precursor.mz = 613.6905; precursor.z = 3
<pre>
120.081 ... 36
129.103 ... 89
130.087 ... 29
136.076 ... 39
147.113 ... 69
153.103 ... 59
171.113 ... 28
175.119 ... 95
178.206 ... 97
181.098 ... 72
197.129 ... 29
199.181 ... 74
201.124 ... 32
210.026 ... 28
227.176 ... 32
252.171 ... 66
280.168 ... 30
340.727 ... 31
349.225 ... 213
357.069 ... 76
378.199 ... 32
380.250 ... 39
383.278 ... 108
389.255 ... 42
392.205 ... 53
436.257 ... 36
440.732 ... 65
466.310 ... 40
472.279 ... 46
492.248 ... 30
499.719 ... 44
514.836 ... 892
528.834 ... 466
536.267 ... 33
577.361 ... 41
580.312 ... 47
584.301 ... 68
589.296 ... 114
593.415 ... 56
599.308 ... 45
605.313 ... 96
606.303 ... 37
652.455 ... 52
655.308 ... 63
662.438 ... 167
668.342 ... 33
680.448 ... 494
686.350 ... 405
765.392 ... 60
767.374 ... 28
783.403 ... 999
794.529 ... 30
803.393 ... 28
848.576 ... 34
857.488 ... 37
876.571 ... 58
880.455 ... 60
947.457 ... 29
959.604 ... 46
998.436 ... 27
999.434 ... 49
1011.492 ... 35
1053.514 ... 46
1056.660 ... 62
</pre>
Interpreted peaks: y1 +K at 147.113, y4 +SGS at 378.199, y5 +N at 492.248, y6 +P at 589.296, y7 +P at 686.350, y8 +P at 783.403, y8^2 at 392.205, y9 +P at 880.455, y9^2 at 440.732, y12^2 +PVT[Dehydrated] at 580.312, b2 +LL at 227.176, b3 +R at 383.278, b5 +PL at 593.415, b6 +S at 680.448, b6^2 at 340.727, b7^2 +P at 389.255, b8 +V at 876.571, b9 +T[Dehydrated] at 959.604, b10 +P at 1056.660, b10^2 at 528.834, b11^2 +P at 577.361, y1-H2O at 129.103, y1-NH3 at 130.087, y7-H2O at 668.342, y8-H2O at 765.392, b6-H2O at 662.438, b7-H2O^2 at 380.250, a2 at 199.181, a6 at 652.455, a8 at 848.576, internal T[Dehydrated]P-CO at 153.103, internal T[Dehydrated]P at 181.098, internal PV at 197.129, internal LS at 201.124, internal PVT[Dehydrated] at 280.168
Peptide candidates:
* LLRPLSPVT[Dehydrated]PPPPNSGSK | 90%
Formula: C84H139N23O23 | Precursor error: +4.5 ppm | Share of listed intensity explained: 63% | Precursor neutral mass: 1838.050 Da | Order not shown by the fragments: P4-L5, S15-S17

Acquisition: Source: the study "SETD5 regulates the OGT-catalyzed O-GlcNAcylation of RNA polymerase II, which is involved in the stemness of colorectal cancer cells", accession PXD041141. Organism of origin: Homo sapiens. Experimental condition: material: cells; genotype: overexpression of Flag-tagged SETD5 and OGT; treatment: Thiamet-G (OGA inhibitor); extract: anti-FLAG immunoprecipitation, SETD5 gel band in-gel tryptic digest. The peptides come from proteins digested with trypsin. MS2 spectra: HCD, acquired on Orbitrap Fusion Lumos.